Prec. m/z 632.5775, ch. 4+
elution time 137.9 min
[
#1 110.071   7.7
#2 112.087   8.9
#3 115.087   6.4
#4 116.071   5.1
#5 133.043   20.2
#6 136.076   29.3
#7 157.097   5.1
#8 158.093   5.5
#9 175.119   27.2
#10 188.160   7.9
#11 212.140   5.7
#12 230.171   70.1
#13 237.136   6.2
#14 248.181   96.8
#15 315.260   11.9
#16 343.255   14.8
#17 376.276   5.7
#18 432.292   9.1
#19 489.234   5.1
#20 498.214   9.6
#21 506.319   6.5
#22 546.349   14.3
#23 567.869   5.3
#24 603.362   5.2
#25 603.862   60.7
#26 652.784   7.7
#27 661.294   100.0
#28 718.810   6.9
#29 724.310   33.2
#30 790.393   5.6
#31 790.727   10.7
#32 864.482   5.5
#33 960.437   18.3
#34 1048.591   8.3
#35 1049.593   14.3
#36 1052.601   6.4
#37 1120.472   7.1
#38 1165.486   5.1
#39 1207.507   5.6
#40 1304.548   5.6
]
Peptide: (tmt)-IYK(tmt)LDDPSC(cam)PRPEC(cam)YR
P(correct): 99%
Could also be: none
Mods: a TMT 6/10/11-plex tag on the N-terminus, a TMT 6/10/11-plex tag on K3, carbamidomethylation on C9 and carbamidomethylation on C14 | Theoretical neutral mass: 2526.2765 Da | Precursor error: +1.7 ppm | Cleavages seen: 9 of 15 | Species: Mus musculus | Observed mass: 2526.281 Da | Stretches of unproven order: L4-D5, P7-C9, P10-R11, P12-E13, C14-Y15
Peak assignments: {"y1": 175.119, "y3": 498.214, "y5": 724.310, "y7^2": 489.234, "y10^2": 661.294, "y11^2": 718.810, "b1": 343.255, "b2": 506.319, "b3^2": 432.292, "b5^2": 546.349, "b6^2": 603.862, "y1-NH3": 158.093, "y7-NH3": 960.437, "y8-NH3": 1120.472, "y9-NH3": 1207.507, "y10-NH3": 1304.548, "y10-NH3^2": 652.784, "a1": 315.260, "imm(R-NH3)": 112.087, "imm(C(cam))": 133.043, "imm(Y)": 136.076, "whole tag": 230.171}

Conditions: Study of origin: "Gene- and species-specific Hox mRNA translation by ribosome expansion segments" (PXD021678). In terms of species, the sample is from Mus musculus. The study asks how a stem-loop in the 5' UTR of mouse Hoxa9 mRNA recruits ribosomes through rRNA expansion segment ES9S. RNA-protein complexes were pulled down with 4xS1m-aptamer fusion RNAs (Hoxa9 elements P3 and P4 in C3H/10T1/2 cell lysate; Hoxa9 IRES180 and an unrelated viral IRES in E11.5 embryo lysate) against an aptamer-only control, and quantified by TMT 6plex. Recorded for this sample: strain: C3H/10T1/2; material: cell lysate; extract: 4xS1m aptamer RNA pulldown, RNase A eluate. Proteolysis was carried out with trypsin. Acquired on LTQ Orbitrap Elite with HCD.